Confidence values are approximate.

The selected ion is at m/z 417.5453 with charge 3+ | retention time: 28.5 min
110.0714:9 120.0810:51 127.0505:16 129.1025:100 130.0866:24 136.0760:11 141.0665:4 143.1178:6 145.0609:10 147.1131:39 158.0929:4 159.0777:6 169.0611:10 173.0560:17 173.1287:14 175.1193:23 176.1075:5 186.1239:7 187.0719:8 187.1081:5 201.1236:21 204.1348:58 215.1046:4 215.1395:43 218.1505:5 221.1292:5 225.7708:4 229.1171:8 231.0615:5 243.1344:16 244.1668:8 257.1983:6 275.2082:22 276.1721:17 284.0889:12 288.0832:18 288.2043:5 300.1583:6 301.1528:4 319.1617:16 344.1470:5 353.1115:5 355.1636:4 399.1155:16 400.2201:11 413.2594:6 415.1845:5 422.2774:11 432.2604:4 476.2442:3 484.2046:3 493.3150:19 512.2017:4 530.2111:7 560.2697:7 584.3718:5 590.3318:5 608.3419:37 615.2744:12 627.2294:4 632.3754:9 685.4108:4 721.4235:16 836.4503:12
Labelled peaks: 147.1131 -> y1, 275.2082 -> y2, 422.2774 -> y3, 493.3150 -> y4, 608.3419 -> y5, 721.4235 -> y6, 836.4503 -> y7, 476.2442 -> y8^2+, 243.1344 -> b2, 300.1583 -> b3, 415.1845 -> b4, 530.2111 -> b5, 129.1025 -> y1-H2O, 130.0866 -> y1-NH3, 257.1983 -> y2-H2O, 590.3318 -> y5-H2O, 560.2697 -> y10-H2O^2+, 512.2017 -> b5-H2O, 215.1395 -> a2, 288.0832 -> int. GDD, 344.1470 -> int. DDL, 120.0810 -> imm F
Top candidate: LEGDDLDAFKK - 0.99
Modified residues: none
Chemical formula: C55H87N13O20
Theoretical neutral mass: 1249.6190 Da
Error: -4.0 ppm
Intensity explained: 53%
Backbone bonds with an ion: 9 of 10
Protein match: Translationally-controlled tumor protein (LOC123086207, E6Y289)
Protein's organism: Triticum aestivum
Residues whose order the peaks leave open: L1-E2

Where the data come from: Species: Triticum aestivum. GFP-tagged wheat proteins TaRACK1B, TaSGT1 and TaHSP90 were transiently expressed in wheat protoplasts and immunoprecipitated to identify their co-purifying interacting proteins by LC-MS/MS. Each run holds the pull-down of one bait protein. Conditions of this sample: material: protoplasts; genotype: transient expression of TaSGT1-GFP; treatment: bait TaSGT1-GFP; time: 16 h after transfection; extract: immunoprecipitation eluate. Proteolysis was carried out with trypsin. Fragmentation used: HCD.